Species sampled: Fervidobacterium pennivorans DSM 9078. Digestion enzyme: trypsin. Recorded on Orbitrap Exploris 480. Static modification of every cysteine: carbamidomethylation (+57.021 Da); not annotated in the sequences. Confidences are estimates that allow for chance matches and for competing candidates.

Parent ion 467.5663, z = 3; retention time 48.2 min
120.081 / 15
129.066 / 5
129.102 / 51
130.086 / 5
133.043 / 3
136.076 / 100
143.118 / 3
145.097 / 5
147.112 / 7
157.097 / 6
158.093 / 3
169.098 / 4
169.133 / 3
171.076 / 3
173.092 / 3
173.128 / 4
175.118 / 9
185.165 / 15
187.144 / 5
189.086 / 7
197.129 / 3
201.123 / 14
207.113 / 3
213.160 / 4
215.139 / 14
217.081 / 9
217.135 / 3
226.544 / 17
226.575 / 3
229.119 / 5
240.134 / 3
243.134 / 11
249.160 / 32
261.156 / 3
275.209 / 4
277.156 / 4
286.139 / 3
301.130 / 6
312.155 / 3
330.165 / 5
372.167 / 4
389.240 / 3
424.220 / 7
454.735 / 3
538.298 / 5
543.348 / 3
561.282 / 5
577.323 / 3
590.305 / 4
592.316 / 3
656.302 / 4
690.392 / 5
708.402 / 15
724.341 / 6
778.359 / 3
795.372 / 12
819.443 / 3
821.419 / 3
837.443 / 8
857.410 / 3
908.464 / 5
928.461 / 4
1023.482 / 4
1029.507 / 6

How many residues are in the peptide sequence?
A total of 11 residues.

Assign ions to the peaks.
ion	m/z
y1-H2O	129.102
y1-NH3	130.086
Imm-Y	136.076
y1	147.112
a2	249.160
y2	261.156
b2	277.156
internal LTD-H2O	312.155
internal LTD	330.165
internal AYH	372.167
y3	424.220
y7 2+	454.735
y4	561.282
y5	724.341
y6-NH3	778.359
y6	795.372
y7	908.464
y8	1023.482

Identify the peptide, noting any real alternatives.
1. YLTDIAYHYNK	99%

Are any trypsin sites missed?
None.

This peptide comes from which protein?
Arginine--tRNA ligase (argS, H9UA12), residues 303 to 313.

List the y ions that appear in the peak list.
y1, y2, y3, y4, y5, y6, y7 and y8.